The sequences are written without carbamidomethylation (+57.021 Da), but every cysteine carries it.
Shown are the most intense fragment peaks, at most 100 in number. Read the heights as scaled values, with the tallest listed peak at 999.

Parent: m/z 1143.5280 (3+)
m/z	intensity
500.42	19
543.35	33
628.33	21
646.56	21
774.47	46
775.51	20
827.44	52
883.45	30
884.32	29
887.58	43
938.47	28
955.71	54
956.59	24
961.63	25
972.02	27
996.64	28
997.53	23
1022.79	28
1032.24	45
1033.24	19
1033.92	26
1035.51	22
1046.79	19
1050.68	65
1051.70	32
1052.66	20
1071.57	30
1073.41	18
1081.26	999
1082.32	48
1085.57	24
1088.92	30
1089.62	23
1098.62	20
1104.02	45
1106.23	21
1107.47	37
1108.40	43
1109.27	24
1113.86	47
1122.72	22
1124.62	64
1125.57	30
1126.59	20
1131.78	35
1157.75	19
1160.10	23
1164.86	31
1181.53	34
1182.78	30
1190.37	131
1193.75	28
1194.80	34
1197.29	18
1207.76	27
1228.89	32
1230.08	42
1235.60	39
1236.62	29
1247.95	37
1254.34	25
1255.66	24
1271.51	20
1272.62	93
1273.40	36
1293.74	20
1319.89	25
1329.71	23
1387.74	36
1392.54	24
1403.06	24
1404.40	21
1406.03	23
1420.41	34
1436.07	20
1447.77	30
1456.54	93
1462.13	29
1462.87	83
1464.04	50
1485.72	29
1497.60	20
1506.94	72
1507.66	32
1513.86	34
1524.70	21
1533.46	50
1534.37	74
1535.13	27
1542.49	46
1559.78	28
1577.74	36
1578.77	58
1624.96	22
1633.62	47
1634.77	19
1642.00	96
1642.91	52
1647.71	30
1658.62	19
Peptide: TNVEVGNIQSVMDGDLDQFMNAYLQQTAAQQ 90%
Mods: none
Monoisotopic mass: 3427.5660 Da
Measured neutral mass: 3427.562 Da
Assigned peaks: {"b5": 543.35, "y6": 646.56, "y7": 774.47, "y7 iso1": 775.51, "b8": 827.44, "y8": 887.58, "b9": 955.71, "b9 iso1": 956.59, "y9": 1050.68, "y9 iso1": 1051.70, "b22^2": 1190.37, "y11": 1235.60, "y11 iso1": 1236.62, "b12": 1272.62, "b13": 1387.74, "b26^2": 1456.54, "y13": 1513.86, "b15": 1559.78, "y14 or b30^2": 1642.00}

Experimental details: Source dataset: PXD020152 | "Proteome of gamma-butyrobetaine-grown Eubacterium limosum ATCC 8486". Origin (species): Eubacterium limosum. Experimental condition: strain: ATCC 8486; genome: CP019962.1; material: cells; treatment: gamma-butyrobetaine as growth substrate; dose: 50 mM; medium: defined anaerobic low salt medium. Digest: trypsin. The instrument was Orbitrap Fusion. Fragments were measured at unit resolution, so match them within 0.5 m/z.